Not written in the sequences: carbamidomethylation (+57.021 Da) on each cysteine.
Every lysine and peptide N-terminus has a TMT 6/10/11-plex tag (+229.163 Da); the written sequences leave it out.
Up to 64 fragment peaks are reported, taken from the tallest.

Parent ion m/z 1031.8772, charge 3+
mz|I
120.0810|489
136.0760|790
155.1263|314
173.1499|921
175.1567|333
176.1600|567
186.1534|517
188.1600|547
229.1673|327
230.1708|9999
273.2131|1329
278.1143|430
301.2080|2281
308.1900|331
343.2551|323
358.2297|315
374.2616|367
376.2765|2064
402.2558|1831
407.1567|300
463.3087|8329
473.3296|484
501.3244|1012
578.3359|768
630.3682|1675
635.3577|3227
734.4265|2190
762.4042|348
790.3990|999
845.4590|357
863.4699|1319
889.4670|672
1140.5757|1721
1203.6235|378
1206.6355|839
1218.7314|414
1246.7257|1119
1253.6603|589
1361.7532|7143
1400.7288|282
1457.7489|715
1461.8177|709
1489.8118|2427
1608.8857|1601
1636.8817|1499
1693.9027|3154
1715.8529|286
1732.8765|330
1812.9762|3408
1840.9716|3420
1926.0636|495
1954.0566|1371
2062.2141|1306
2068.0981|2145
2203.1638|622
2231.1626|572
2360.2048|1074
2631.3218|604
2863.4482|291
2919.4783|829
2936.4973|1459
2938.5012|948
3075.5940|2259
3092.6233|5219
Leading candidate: ATVECVKDQFGFINYEVGDSK [99%]
PTMs: only the fixed ones | Elemental formula: C130[13C]12H220N29[15N]3O42S | Monoisotopic mass: 3092.6097 Da | Matched intensity: 81% | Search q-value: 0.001 | Taxon: Homo sapiens | Order not fixed by the main ion series: none
What each peak is: [(376.2765, "y1"), (463.3087, "y2"), (578.3359, "y3"), (635.3577, "y4"), (734.4265, "y5"), (863.4699, "y6"), (1140.5757, "y8"), (1253.6603, "y9"), (1400.7288, "y10"), (1457.7489, "y11"), (1732.8765, "y13"), (301.2080, "b1"), (402.2558, "b2"), (501.3244, "b3"), (630.3682, "b4"), (790.3990, "b5"), (889.4670, "b6"), (1246.7257, "b7"), (1361.7532, "b8"), (1489.8118, "b9"), (1636.8817, "b10"), (1693.9027, "b11"), (1840.9716, "b12"), (1954.0566, "b13"), (2068.0981, "b14"), (2231.1626, "b15"), (2360.2048, "b16"), (2631.3218, "b19"), (845.4590, "y6-H2O"), (1715.8529, "y13-NH3"), (273.2131, "a1"), (374.2616, "a2"), (473.3296, "a3"), (762.4042, "a5"), (1218.7314, "a7"), (1461.8177, "a9"), (1608.8857, "a10"), (1812.9762, "a12"), (1926.0636, "a13"), (2203.1638, "a15"), (278.1143, "NY internal"), (407.1567, "NYE internal"), (120.0810, "imm(F)"), (136.0760, "imm(Y)"), (230.1708, "cleaved tag")]

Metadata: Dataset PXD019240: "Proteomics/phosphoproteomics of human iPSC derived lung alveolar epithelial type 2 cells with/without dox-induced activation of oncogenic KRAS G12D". The specimen is from Homo sapiens. Experimental condition: strain: iPSC line with NKX2-1 GFP and SFTPC tdTomato reporters; material: iPSC-derived alveolar epithelial type 2 cells; genotype: doxycycline-inducible KRAS G12D in AAVS1; extract: whole proteome; tmt mix: doxycycline vs vehicle. The proteins underwent trypsin digestion. Measured on Q Exactive HF-X. Where isotope peaks gave a fragment's charge, it was converted to its singly charged m/z.